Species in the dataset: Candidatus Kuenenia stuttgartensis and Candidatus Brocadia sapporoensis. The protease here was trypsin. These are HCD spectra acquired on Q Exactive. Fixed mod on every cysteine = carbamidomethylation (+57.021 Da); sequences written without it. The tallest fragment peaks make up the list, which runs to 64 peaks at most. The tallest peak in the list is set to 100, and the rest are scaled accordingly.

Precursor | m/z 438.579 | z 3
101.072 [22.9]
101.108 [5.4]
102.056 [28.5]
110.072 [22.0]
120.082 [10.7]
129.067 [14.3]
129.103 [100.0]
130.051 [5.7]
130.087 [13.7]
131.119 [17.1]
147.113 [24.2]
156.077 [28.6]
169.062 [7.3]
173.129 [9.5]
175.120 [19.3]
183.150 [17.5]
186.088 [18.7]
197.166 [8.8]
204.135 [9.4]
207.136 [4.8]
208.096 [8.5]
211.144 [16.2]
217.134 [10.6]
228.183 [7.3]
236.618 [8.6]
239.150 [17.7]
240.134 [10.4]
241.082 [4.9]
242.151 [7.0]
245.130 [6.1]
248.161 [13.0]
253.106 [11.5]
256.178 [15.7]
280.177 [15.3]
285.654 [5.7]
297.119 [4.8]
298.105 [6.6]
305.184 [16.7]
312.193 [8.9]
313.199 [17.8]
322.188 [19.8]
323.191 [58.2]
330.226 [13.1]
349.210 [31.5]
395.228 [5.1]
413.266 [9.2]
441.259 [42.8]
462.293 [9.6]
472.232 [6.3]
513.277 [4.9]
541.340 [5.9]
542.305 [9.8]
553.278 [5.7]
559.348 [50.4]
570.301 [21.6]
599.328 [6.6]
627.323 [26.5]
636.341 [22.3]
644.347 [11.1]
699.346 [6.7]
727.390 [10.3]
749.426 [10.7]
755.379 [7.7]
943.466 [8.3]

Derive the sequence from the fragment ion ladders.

The precursor m/z of 438.579 at charge 3+ translates to a neutral mass of 1312.715 Da.

y ladder as read from the C-terminus, with water plus a proton (19.018) as the base:
y1 147.113: +128.095 = K
y2 248.161: +101.048 = T
y3 349.210: +101.049 = T
y4 462.293: +113.083 = L/I
y5 559.348: +97.055 = P
Last y ion to MH+: 754.37 = an unassigned stretch

b ions, from the N-terminus, starting at a proton (1.007):
b2 256.178: +255.171 = a gap (could be R + V, in either order)
b3 313.199: +57.021 = G
b4 441.259: +128.060 = Q
b5 570.301: +129.042 = E
b6 627.323: +57.022 = G
b7 755.379: +128.056 = Q

Together the steps give [gap 255.171]GQEGQPLTTK, with each open stretch written as its mass. Mass does not tell L from I, so L stands for either.

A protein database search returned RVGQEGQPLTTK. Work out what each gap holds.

255.171 = RV (calculated 255.170)
Its calculated mass is 1312.710 Da, and the precursor gives 1312.715.

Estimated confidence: 0.99
Peak annotations:
y1	147.113
y2	248.161
y3	349.210
y4	462.293
y5	559.348
y5(2+)	280.177
b2	256.178
b3	313.199
b4	441.259
b5	570.301
b5(2+)	285.654
b6	627.323
b7	755.379
y1-H2O	129.103
y1-NH3	130.087
y5-H2O	541.340
b2-NH3	239.150
b5-NH3	553.278
a2	228.183
a4	413.266
a5	542.305
a6	599.328
a7	727.390
int PLT	312.193
Imm-Q	101.072
Imm-K	101.108
Imm-E	102.056